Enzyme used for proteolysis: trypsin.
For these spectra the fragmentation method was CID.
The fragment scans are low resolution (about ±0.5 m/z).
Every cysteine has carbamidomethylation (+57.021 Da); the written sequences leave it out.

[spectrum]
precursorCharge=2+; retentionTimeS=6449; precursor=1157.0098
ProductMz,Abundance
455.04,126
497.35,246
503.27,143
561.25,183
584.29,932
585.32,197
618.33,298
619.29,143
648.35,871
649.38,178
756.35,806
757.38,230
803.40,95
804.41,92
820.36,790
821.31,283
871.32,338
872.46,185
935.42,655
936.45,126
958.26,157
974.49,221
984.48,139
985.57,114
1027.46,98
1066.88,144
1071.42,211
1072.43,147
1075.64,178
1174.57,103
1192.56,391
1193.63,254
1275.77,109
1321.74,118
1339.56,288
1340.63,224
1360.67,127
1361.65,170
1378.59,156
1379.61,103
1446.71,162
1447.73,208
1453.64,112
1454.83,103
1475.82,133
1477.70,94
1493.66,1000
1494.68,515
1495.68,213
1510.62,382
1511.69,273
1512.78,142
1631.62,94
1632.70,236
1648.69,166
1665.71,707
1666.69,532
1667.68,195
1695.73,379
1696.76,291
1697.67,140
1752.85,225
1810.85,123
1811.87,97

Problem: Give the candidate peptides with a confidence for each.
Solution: YPLEDGQGNFGSIDGDSPAAM(ox)R, 0.99

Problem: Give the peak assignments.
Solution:
503.27	b4
561.25	y5
618.33	b5
619.29	b5 isotope
648.35	y6
649.38	y6 isotope
803.40	b7
820.36	y8
821.31	y8 isotope
935.42	y9
936.45	y9 isotope
974.49	b9
1075.64	y21 2+
1174.57	y12-H2O
1192.56	y12
1193.63	y12 isotope
1339.56	y13
1340.63	y13 isotope
1360.67	b13-H2O
1361.65	b13-NH3
1378.59	b13
1379.61	b13 isotope
1453.64	y14
1454.83	y14 isotope
1493.66	b14
1494.68	b14 isotope
1510.62	y15
1511.69	y15 isotope
1648.69	b16-NH3
1665.71	b16
1666.69	b16 isotope
1695.73	y17
1696.76	y17 isotope
1752.85	b17
1810.85	y18
1811.87	y18 isotope